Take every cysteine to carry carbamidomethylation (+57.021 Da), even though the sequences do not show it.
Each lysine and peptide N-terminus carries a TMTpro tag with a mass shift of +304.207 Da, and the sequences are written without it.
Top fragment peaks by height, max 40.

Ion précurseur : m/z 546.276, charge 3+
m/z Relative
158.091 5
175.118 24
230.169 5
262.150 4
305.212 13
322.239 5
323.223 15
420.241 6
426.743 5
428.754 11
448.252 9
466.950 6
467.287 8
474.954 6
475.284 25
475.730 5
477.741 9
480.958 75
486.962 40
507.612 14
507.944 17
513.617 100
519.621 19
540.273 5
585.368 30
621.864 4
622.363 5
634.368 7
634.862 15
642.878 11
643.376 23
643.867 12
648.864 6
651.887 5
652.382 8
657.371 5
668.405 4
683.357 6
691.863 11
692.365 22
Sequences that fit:
#1 S[Phospho]RSRT[Phospho]PLISR 45%
#2 SRS[Phospho]RT[Phospho]PLISR 30%
#3 S[Phospho]RS[Phospho]RTPLISR 10%
The doubt is over which residue is modified.
Observed mass: 1635.806 Da
Ion assignments (first sequence): {"158.091": "y1-NH3", "175.118": "y1", "262.150": "y2", "305.212": "intact tag", "477.741": "b5-H3PO4 2+", "513.617": "prec-H3PO4 3+", "540.273": "prec-H2O 3+", "585.368": "y5", "668.405": "y6-H3PO4"}

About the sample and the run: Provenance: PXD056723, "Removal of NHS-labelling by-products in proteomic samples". Organisms in this study: Homo sapiens and Bos taurus. Sample conditions: strain: Expi293; material: cell line tryptic peptides; treatment: pooled quench conditions; extract: phosphopeptide enriched (Zr IMAC); pooled channels: Tris, hydroxylamine, methylamine quench. The protein sample was treated with trypsin for digestion. Spectra were recorded on Orbitrap Ascend using HCD fragmentation.